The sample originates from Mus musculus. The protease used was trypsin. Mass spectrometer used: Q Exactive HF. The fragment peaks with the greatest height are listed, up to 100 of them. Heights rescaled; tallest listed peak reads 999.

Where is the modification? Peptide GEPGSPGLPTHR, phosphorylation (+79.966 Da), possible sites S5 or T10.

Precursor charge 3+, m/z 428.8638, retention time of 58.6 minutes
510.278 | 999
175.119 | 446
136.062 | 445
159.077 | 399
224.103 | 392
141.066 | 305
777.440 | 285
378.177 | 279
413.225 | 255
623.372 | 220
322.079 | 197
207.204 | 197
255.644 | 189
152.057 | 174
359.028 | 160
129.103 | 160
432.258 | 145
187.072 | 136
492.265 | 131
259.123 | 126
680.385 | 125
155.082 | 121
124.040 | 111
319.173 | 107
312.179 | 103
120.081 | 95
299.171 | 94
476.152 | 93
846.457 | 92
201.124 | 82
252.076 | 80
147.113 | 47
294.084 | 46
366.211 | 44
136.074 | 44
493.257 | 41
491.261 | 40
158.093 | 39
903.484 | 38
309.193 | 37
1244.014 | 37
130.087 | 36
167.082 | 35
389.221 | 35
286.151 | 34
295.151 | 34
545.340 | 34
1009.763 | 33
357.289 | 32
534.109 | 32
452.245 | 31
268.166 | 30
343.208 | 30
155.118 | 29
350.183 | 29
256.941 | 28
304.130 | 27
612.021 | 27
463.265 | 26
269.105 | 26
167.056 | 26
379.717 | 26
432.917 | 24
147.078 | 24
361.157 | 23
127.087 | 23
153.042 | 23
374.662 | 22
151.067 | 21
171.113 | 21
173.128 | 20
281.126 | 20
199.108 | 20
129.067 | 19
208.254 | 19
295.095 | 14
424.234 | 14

Placement on S5 fits y3 at 413.225, y4 at 510.278 and y7 at 777.440; placement on T10 does not. S5 is the modified position, so the peptide reads GEPGS[+79.9663]PGLPTHR.

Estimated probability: 99%
Peak labels: y4 = 510.278 | y1 = 175.119 | a2 = 159.077 | y7 = 777.440 | y3 = 413.225 | y5 = 623.372 | int PGS[+79.9663] = 322.079 | y4²⁺ = 255.644 | b2 = 187.072 | y4-H2O = 492.265 | y6 = 680.385 | int PG = 155.082 | y2 = 312.179 | int PGS[+79.9663]PG = 476.152 | y8-H3PO4 = 846.457 | y4-NH3 = 493.257 | y1-NH3 = 158.093 | y9-H3PO4 = 903.484 | y7²⁺ = 389.221 | y2-NH3 = 295.151 | y9-H3PO4²⁺ = 452.245 | int PGL = 268.166 | int PG-CO = 127.087 | int GL = 171.113 | int PT = 199.108